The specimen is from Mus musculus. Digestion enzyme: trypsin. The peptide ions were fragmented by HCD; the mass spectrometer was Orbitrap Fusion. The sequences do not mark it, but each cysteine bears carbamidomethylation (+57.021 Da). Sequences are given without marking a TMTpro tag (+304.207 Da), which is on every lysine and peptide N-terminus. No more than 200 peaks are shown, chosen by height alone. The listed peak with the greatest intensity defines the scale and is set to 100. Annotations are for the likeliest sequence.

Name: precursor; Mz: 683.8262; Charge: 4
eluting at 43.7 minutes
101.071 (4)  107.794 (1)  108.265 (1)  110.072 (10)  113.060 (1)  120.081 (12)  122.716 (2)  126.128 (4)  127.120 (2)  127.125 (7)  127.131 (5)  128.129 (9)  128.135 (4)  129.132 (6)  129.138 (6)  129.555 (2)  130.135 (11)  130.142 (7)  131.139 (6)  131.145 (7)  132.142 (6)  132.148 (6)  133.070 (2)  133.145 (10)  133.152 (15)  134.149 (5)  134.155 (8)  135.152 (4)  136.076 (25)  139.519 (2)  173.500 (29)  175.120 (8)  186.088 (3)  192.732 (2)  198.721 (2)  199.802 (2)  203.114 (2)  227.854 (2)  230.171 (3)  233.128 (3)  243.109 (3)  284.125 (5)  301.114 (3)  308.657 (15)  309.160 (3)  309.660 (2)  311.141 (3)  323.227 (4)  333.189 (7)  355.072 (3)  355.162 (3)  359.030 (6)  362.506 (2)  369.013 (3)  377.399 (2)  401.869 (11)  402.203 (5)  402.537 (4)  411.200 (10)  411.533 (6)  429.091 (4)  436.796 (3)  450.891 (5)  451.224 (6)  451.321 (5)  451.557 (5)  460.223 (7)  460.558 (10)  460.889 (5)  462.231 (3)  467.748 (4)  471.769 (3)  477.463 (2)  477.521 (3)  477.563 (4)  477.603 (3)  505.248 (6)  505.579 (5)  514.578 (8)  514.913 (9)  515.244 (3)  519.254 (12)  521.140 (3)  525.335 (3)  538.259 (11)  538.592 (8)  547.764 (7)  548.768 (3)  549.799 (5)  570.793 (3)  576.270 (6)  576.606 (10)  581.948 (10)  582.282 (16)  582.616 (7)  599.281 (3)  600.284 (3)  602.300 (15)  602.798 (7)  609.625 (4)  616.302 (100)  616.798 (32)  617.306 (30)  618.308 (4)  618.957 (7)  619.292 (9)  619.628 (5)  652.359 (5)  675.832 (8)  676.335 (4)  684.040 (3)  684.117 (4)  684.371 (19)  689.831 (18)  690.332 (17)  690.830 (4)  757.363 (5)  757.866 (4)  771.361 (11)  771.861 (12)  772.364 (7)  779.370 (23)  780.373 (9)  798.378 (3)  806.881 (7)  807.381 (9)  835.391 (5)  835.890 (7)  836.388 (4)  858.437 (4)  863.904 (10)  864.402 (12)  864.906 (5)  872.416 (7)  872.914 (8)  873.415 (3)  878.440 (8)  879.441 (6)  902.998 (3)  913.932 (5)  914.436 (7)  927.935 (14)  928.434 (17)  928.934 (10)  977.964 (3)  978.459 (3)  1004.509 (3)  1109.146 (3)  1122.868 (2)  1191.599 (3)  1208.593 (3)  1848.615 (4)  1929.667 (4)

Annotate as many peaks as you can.
| m/z | ion |
|---|---|
| 175.120 | y1 +R |
| 333.189 | y3 +AS |
| 462.231 | y4 +E |
| 519.254 | y5 +G |
| 616.302 | y6 +P |
| 308.657 | y6²⁺ |
| 779.370 | y7 +Y |
| 878.440 | y8 +V |
| 467.748 | b5²⁺ |
| 547.764 | b6²⁺ +C |
| 411.200 | b7³⁺ +H |
| 689.831 | b8²⁺ +F |
| 460.223 | b8³⁺ |
| 771.361 | b9²⁺ +Y |
| 514.578 | b9³⁺ |
| 806.881 | b10²⁺ +A |
| 538.259 | b10³⁺ |
| 835.391 | b11²⁺ +G |
| 863.904 | b12²⁺ +G |
| 576.270 | b12³⁺ |
| 927.935 | b13²⁺ +Q |
| 618.957 | b13³⁺ |
| 599.281 | y6-NH3 |
| 186.088 | int. GQ |
| 243.109 | int. GGQ |
| 284.125 | int. PGE |
| 311.141 | int. FY |
| 355.162 | int. PGEA |
| 101.071 | imm(Q) |
| 110.072 | imm(H) |
| 120.081 | imm(F) |
| 136.076 | imm(Y) |
| 126.128 | tag reporter |
| 127.120 | tag reporter |
| 127.125 | tag reporter |
| 127.131 | tag reporter |
| 128.129 | tag reporter |
| 128.135 | tag reporter |
| 129.132 | tag reporter |
| 129.138 | tag reporter |
| 130.135 | tag reporter |
| 130.142 | tag reporter |
| 131.139 | tag reporter |
| 131.145 | tag reporter |
| 132.142 | tag reporter |
| 132.148 | tag reporter |
| 133.145 | tag reporter |
| 133.152 | tag reporter |
| 134.149 | tag reporter |
| 134.155 | tag reporter |
| 135.152 | tag reporter |
| 309.160 | y6²⁺ 13C |
| 309.660 | y6²⁺ 13C2 |
| 411.533 | b7³⁺ 13C |
| 460.558 | b8³⁺ 13C |
| 460.889 | b8³⁺ 13C2 |
| 514.913 | b9³⁺ 13C |
| 515.244 | b9³⁺ 13C2 |
| 538.592 | b10³⁺ 13C |
| 576.606 | b12³⁺ 13C |
| 617.306 | y6 13C |
| 618.308 | y6 13C2 |
| 619.292 | b13³⁺ 13C |
| 619.628 | b13³⁺ 13C2 |
| 690.332 | b8²⁺ 13C |
| 690.830 | b8²⁺ 13C2 |
| 771.861 | b9²⁺ 13C |
| 772.364 | b9²⁺ 13C2 |
| 780.373 | y7 13C |
| 807.381 | b10²⁺ 13C |
| 835.890 | b11²⁺ 13C |
| 836.388 | b11²⁺ 13C2 |
| 864.402 | b12²⁺ 13C |
| 864.906 | b12²⁺ 13C2 |
| 879.441 | y8 13C |
| 928.434 | b13²⁺ 13C |
| 928.934 | b13²⁺ 13C2 |

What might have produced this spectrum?
TRENECHFYAGGQVYPGEASR 0.99